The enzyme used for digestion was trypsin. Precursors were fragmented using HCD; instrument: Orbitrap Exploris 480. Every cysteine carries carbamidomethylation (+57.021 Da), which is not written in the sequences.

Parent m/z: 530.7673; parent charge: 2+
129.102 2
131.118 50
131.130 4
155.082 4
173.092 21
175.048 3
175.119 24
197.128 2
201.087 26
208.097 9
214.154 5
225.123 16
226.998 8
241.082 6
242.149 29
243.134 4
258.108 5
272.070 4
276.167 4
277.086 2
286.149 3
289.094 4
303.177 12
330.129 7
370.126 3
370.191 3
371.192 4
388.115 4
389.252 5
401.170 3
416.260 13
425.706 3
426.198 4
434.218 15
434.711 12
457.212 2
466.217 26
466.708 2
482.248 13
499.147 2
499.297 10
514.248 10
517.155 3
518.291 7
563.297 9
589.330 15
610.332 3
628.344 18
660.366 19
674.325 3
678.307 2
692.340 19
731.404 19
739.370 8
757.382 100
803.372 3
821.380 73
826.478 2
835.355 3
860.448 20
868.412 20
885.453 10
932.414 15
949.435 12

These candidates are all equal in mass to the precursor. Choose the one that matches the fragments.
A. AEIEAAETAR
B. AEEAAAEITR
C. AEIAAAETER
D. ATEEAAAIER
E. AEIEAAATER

Best fit: B

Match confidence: very strong
Peaks accounted for: 173.092 [a2]; 175.119 [y1]; 201.087 [b2]; 276.167 [y2]; 330.129 [b3]; 389.252 [y3]; 401.170 [b4]; 518.291 [y4]; 589.330 [y5]; 660.366 [y6]; 731.404 [y7]; 860.448 [y8]; 868.412 [b9-18]